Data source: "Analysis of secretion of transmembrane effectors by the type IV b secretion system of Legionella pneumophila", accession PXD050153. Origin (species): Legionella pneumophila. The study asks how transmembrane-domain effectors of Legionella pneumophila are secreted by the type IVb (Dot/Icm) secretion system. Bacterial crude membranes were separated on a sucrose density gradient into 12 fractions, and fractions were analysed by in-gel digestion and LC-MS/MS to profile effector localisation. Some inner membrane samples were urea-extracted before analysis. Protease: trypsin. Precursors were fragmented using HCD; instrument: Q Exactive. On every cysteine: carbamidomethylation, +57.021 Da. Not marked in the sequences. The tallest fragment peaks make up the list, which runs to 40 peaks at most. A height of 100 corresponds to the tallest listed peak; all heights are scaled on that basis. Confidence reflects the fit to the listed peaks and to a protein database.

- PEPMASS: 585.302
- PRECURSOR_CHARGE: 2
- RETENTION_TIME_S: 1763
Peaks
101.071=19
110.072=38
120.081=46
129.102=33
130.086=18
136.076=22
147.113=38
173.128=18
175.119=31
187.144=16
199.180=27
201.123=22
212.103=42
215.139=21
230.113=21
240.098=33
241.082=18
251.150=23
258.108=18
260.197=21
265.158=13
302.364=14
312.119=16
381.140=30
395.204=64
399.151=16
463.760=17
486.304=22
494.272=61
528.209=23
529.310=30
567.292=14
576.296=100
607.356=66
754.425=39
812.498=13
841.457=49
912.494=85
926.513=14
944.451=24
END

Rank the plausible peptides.
QEASFLVGYR
Probability correct: 0.99

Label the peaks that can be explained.
- a1, 101.071
- immonium F, 120.081
- immonium Y, 136.076
- y1, 175.119
- a2, 230.113
- b2-H2O, 240.098
- b2-NH3, 241.082
- b2, 258.108
- b3-NH3, 312.119
- y3, 395.204
- b4-NH3, 399.151
- y4, 494.272
- precursor-H2O 2+, 576.296
- y5, 607.356
- y6, 754.425
- y7, 841.457
- y8, 912.494

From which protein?
DUF1499 domain-containing protein (NCTC12000_00733, A0A378K227), residues 85 to 94; number of other genes with the same peptide: 2.